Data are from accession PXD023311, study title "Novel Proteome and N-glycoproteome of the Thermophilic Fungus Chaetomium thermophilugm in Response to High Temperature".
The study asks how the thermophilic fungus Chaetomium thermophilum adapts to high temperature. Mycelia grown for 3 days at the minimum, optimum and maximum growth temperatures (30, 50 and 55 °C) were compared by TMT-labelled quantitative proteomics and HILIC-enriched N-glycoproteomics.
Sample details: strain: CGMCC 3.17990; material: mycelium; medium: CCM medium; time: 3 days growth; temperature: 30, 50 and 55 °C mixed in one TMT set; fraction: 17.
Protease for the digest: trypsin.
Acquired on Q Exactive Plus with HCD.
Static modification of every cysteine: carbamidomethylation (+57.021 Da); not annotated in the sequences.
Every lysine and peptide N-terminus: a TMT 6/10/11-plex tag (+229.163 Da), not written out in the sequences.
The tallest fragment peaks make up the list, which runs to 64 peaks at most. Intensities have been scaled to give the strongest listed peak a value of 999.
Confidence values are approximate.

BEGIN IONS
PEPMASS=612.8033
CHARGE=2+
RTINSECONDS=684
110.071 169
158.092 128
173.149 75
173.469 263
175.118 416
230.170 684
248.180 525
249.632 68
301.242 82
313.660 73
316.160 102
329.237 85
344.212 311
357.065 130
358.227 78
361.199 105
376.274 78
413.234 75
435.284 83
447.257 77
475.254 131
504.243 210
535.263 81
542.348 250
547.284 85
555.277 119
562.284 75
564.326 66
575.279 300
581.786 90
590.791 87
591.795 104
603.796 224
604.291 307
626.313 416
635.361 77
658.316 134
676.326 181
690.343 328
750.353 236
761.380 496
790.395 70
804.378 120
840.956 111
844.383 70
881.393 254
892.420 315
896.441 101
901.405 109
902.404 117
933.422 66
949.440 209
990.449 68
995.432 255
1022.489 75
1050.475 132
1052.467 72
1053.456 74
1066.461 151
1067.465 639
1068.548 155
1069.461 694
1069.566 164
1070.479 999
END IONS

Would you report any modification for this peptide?
Nope.

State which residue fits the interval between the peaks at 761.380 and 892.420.
Gap: 131.040 | Match: methionine (M) | Residue mass: 131.040

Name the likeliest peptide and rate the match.
1. NMSQAMGTR | 99%

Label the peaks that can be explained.
175.118 [y1 +R] | 535.263 [y5] | 750.353 [y7 +SQ] | 881.393 [y8 +M] | 344.212 [b1 +N] | 475.254 [b2 +M] | 562.284 [b3 +S] | 690.343 [b4 +Q] | 761.380 [b5 +A] | 892.420 [b6 +M] | 949.440 [b7 +G] | 158.092 [y1-NH3] | 316.160 [y3-NH3] | 447.257 [a2] | 603.796 [precursor-H2O²⁺] | 604.291 [precursor-NH3²⁺] | 230.170 [intact tag]

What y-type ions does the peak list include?
y1, y5, y7 and y8.